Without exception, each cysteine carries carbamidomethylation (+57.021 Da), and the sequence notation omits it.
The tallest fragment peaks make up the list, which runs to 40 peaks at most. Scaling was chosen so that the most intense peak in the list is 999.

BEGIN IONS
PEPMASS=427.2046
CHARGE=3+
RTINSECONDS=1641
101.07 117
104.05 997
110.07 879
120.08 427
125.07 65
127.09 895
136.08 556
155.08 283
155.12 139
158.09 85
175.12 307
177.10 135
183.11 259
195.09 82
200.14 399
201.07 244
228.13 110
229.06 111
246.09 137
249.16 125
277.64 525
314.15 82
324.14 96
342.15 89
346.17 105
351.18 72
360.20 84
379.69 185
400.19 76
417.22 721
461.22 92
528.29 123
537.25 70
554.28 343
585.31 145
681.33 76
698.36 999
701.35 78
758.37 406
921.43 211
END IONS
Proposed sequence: MNLYGFHGGQR - very strong, 99%
Molecular formula: C56H82N18O15S
Intensity explained: 65%
Cleavages seen: 8 of 10
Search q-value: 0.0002
Protein match: Tenascin-X (TNXB, P22105)
Species: Homo sapiens
Neutral mass: 1278.592 Da
Labelled peaks:
101.07	Imm-Q
104.05	Imm-M
110.07	Imm-H
120.08	Imm-F
136.08	Imm-Y
158.09	y1-NH3
175.12	y1
195.09	HG internal
200.14	NL-CO internal
228.13	NL internal
229.06	b2-NH3
246.09	b2
277.64	y5^2
342.15	GFH internal
351.18	y6^2
360.20	y3
379.69	y7^2
400.19	y4-NH3
417.22	y4
461.22	y8^2
537.25	y5-NH3
554.28	y5
701.35	y6
758.37	y7
921.43	y8

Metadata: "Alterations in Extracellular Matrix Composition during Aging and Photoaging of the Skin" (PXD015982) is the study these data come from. Sample species: Homo sapiens. Sample details: material: skin, hip. Peptides were produced with trypsin as the protease. Tandem mass spectra were obtained on LTQ Orbitrap Velos.